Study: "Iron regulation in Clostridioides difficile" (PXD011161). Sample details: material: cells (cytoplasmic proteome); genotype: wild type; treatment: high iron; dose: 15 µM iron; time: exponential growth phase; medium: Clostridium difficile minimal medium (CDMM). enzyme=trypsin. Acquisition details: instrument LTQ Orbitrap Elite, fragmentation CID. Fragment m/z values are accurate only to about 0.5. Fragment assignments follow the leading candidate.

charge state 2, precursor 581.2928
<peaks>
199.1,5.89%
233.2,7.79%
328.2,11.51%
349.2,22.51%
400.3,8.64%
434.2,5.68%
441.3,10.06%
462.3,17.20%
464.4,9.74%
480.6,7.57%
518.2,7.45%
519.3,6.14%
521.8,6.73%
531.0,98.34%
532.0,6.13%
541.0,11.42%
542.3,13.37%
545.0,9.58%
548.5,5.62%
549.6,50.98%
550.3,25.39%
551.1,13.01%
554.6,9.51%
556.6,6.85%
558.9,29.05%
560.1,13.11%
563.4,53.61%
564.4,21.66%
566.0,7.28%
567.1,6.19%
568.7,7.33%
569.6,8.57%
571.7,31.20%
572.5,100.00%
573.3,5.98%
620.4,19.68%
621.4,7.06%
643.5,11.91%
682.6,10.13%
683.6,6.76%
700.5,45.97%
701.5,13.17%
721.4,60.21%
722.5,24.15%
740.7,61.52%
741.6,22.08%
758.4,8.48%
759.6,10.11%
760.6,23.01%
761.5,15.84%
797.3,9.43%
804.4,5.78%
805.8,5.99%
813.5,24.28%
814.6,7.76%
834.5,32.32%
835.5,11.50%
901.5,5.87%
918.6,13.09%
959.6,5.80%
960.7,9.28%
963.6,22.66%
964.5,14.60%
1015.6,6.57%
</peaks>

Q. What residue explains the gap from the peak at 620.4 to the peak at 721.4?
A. The gap amounts to 101.0; the matching residue is threonine (T) at residue mass 101.0.

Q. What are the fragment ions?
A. y3 at 462.3; y5 at 620.4; y6 at 721.4; y7 at 834.5; y8 at 963.6; y9++ at 531.0; b2 at 199.1; b3 at 328.2; b4 at 441.3; b5 at 542.3; b7 at 700.5; b9 at 1015.6; precursor-H2O++ at 572.5; y5 M+1 at 621.4; b7 M+1 at 701.5; y6 M+1 at 722.5; y7 M+1 at 835.5; y8 M+1 at 964.5

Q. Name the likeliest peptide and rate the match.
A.
1. TPELTASWEK (confidence 0.99)

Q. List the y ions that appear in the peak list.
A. y3, y5, y6, y7, y8 and y9.